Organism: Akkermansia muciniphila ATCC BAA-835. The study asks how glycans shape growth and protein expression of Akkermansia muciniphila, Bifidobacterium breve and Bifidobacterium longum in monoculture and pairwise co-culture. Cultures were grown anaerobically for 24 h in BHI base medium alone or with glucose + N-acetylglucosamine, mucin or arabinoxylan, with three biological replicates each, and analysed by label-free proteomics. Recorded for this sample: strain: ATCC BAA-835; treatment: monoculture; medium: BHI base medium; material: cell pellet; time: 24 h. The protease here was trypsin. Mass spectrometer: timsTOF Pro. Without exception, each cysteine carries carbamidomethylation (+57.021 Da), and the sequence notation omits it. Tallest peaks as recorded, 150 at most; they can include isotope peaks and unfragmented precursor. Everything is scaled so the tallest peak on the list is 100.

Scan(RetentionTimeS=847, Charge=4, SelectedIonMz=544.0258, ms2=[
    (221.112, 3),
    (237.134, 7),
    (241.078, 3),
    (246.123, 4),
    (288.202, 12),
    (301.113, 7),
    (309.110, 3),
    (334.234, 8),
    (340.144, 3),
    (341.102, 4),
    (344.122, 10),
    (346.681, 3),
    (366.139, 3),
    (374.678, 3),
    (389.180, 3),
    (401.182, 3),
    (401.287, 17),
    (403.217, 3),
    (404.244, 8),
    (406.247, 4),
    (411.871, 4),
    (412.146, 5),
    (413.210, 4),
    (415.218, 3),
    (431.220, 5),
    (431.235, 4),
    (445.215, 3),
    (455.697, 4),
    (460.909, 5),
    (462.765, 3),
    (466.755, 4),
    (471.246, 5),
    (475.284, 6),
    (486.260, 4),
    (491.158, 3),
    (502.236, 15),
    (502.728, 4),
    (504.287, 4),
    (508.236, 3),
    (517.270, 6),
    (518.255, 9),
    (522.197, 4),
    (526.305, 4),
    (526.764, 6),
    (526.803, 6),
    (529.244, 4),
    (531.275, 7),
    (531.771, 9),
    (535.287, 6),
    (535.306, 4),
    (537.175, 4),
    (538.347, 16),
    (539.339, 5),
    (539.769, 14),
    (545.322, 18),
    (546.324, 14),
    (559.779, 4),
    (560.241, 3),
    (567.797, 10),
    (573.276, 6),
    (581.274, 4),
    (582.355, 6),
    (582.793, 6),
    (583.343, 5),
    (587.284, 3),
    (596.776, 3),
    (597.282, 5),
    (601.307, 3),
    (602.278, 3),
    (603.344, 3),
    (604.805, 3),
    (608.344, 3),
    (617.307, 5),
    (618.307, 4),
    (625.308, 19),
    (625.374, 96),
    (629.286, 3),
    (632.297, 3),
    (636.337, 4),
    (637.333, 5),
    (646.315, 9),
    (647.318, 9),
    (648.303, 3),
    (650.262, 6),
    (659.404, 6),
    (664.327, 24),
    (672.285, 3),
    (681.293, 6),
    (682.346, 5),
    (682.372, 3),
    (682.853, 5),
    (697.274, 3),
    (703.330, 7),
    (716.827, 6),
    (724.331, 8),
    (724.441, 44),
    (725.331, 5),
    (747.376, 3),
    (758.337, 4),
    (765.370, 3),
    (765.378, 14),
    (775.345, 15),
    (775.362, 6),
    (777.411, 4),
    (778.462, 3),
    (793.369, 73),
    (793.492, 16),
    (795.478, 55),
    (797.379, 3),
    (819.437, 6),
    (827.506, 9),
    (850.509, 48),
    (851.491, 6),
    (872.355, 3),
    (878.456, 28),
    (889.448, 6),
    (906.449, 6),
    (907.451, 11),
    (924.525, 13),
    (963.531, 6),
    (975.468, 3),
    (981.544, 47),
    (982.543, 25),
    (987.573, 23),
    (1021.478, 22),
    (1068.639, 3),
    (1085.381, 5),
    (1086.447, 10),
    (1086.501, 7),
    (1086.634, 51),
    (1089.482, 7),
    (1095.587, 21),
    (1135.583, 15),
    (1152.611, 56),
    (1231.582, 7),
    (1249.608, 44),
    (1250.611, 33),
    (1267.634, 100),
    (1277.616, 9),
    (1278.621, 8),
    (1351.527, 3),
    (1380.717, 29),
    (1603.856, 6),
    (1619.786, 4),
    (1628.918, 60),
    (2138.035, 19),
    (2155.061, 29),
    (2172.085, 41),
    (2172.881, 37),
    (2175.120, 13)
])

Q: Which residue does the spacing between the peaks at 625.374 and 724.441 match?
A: With a residue mass of 99.068, valine (V) matches the gap of 99.067.

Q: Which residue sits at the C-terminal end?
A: R = arginine.

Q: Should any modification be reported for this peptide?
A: No, there is none to report.

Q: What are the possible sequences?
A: KKYDEELDGNGEAVSHLLR (prob. 0.99)

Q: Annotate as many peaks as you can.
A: 288.202 y2; 301.113 internal NGE; 401.287 y3; 445.215 b7-NH3^2+; 460.909 y13^3+; 462.765 y8^2+; 502.236 b8-H2O^2+; 502.728 b8-NH3^2+; 517.270 b4-H2O; 518.255 b4-NH3; 535.287 b4; 538.347 y4; 539.769 p-NH3^4+; 567.797 y11-H2O^2+; 596.776 b10^2+; 597.282 b10^2+ iso1; 608.344 y5-NH3; 625.308 y12-H2O^2+; 625.374 y5; 636.337 a5; 646.315 b5-H2O; 664.327 b5; 681.293 b12-NH3^2+; 724.441 y6; 765.378 a6; 775.362 b6-H2O; 778.462 y7-NH3; 793.369 b6; 795.478 y7; 878.456 a7; 906.449 b7; 924.525 y8; 963.531 y9-H2O; 981.544 y9; 982.543 y9 iso1; 1021.478 b8; 1095.587 y10; 1135.583 y11-NH3; 1152.611 y11; 1249.608 y12-H2O; 1250.611 y12-H2O iso1; 1267.634 y12; 1380.717 y13
Likely co-fragmented peptide: TRKPVLDCIAASGLK [z=3] - 475.284 y5; 546.324 y6; 659.404 y7; 819.437 y8